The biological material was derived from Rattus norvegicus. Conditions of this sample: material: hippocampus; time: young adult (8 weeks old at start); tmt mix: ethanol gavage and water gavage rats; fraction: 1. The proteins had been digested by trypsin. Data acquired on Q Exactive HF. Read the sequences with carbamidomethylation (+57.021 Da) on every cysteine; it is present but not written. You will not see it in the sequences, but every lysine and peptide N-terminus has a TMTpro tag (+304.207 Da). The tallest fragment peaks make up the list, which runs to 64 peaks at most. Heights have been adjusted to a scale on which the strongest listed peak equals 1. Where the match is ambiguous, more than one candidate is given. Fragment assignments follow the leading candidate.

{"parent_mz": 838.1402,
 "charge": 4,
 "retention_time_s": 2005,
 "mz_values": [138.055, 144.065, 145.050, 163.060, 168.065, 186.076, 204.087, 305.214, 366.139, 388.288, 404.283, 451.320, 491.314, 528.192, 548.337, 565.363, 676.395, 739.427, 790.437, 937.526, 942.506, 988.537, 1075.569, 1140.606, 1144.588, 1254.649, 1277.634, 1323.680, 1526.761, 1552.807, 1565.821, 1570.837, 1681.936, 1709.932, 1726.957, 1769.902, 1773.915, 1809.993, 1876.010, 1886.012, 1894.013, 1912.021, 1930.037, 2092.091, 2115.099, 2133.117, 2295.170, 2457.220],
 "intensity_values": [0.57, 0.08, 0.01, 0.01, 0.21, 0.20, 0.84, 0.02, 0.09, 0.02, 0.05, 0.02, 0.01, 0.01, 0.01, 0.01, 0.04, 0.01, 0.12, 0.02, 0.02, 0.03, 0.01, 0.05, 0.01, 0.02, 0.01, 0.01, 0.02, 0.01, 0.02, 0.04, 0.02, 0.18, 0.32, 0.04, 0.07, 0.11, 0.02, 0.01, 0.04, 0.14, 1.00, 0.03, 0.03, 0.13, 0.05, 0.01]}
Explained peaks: 451.32 y_1 | 565.36 y_2 | 739.43 y_4 | 937.53 y_6 | 1323.68 y_10 | 404.28 b_1 | 491.31 b_2 | 548.34 b_3 | 676.40 b_4 | 790.44 b_5 | 988.54 b_7 | 1075.57 b_8 | 1144.59 b_9-H2O | 138.06 HexNAc fragment | 144.07 HexNAc fragment | 168.07 HexNAc-2H2O | 186.08 HexNAc-H2O | 204.09 HexNAc | 366.14 HexHexNAc | 528.19 Hex2HexNAc | 1726.96 Y0 | 1930.04 Y1 | 2133.12 Y2 | 2295.17 Y3 | 2457.22 Y4 | 305.21 tag ion
Call: VSGQNPTSSN[Glycan:HexNAc4Hex5]K
Match probability: 90%
Next best: none found
Error: -0.2 ppm
Share of listed intensity explained: 81%
Bond coverage: 9 of 10
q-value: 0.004
From protein: Thy-1 membrane glycoprotein (Thy1, P01830)
Residues: 108-118
Order not fixed by the main ion series: P6-T7